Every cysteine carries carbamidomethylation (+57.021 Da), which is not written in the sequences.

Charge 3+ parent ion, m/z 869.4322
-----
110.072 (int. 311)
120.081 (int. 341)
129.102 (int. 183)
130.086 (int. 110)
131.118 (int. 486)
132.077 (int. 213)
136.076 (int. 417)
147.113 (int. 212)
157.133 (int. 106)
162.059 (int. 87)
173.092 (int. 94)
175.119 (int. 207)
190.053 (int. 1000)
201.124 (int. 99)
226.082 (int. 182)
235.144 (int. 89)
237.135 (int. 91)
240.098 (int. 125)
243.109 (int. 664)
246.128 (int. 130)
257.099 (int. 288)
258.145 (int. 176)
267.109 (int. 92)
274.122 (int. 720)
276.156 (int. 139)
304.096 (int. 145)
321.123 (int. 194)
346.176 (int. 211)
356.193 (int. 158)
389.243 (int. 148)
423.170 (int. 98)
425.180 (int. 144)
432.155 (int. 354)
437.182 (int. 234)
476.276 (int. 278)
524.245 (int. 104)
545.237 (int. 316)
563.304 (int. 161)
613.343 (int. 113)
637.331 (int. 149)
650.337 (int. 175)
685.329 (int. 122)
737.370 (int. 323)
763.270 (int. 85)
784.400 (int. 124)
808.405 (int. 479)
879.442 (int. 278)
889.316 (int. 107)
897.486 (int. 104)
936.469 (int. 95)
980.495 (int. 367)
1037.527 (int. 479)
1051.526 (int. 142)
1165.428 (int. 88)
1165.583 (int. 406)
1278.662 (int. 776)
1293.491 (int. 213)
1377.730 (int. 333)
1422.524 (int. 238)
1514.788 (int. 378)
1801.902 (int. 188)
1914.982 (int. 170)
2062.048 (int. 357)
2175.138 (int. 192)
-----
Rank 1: [Acetyl]-M[Oxidation]NQLFLSAEHVLQGGYFHSTLR
How sure: 0.99
Modifications: acetylation on the N-terminus and oxidation on M1
Error: +0.0 ppm
Explained intensity: 50%
Backbone bonds with an ion: 13 of 21
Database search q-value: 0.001
Precursor neutral mass: 2605.275 Da
Order not shown by the fragments: S7-E9, Q13-G14, G15-F17, H18-L21
Peak identities:
ion	m/z
imm(H)	110.072
imm(F)	120.081
imm(Y)	136.076
a1	162.059
y1	175.119
b1	190.053
internal LS	201.124
internal HV	237.135
b2-CH4SO	240.098
internal NQ	243.109
internal EH	267.109
b2	304.096
internal NQL	356.193
internal SAEH	425.180
b3	432.155
b4	545.237
y5	613.343
y8	980.495
y10	1165.583
y11	1278.662
y12	1377.730
y13	1514.788
y16	1801.902
y17	1914.982
y18	2062.048
y19	2175.138

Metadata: The study covers Spodoptera frugiperda and Trichoplusia ni. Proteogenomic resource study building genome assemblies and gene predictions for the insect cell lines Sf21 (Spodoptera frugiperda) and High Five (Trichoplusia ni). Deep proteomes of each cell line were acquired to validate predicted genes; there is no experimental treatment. Sample details: strain: Sf21; material: cells; extract: tryptic peptides, high pH reversed-phase prefractionated; method: MaxQuant Andromeda peak list, HCD FTMS. The enzyme used for digestion was trypsin. Fragments with a clear isotope pattern were recalculated as singly charged ions.